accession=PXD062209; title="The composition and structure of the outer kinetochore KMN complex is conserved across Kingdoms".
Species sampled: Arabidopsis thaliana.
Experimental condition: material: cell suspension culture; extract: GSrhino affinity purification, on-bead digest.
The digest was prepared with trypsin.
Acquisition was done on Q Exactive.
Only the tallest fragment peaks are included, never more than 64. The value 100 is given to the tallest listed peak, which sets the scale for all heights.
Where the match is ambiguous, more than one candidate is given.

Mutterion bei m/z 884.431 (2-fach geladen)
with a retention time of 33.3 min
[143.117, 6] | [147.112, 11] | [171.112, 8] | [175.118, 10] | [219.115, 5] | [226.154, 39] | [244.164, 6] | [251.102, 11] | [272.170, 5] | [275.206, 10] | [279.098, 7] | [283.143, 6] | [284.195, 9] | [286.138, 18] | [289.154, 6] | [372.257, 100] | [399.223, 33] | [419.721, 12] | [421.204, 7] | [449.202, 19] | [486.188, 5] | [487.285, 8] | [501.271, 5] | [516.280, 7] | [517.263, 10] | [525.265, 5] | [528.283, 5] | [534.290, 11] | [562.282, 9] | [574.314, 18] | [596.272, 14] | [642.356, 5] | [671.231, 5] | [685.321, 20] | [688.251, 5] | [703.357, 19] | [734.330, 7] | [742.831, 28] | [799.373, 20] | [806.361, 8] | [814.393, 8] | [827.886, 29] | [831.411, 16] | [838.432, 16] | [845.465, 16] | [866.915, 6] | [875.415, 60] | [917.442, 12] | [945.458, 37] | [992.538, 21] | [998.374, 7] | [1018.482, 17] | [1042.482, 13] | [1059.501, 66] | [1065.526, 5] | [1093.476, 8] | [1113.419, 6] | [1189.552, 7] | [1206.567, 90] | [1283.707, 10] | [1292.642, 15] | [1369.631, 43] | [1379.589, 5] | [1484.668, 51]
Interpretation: LGIDYFNNQESDPKK [confident, 99%]
Mods: none; Formula: C78H118N20O27; Theoretical neutral mass: 1766.8475 Da
What each peak is: 143.117 is a2, 147.112 is y1, 171.112 is b2, 226.154 is int. PK, 251.102 is int. DY-CO, 275.206 is y2, 279.098 is int. DY, 284.195 is b3, 286.138 is int. GID, 372.257 is y3, 399.223 is b4, 449.202 is int. GIDY, 486.188 is int. NNQE, 487.285 is y4, 534.290 is a5, 562.282 is b5, 574.314 is y5, 685.321 is y11++, 703.357 is y6, 742.831 is y12++, 799.373 is y13++, 806.361 is b7-NH3, 814.393 is y7-NH3, 827.886 is y14++, 831.411 is y7, 875.415 is prec-H2O++, 945.458 is y8, 1042.482 is y9-NH3, 1059.501 is y9, 1189.552 is y10-NH3, 1206.567 is y10, 1369.631 is y11, 1484.668 is y12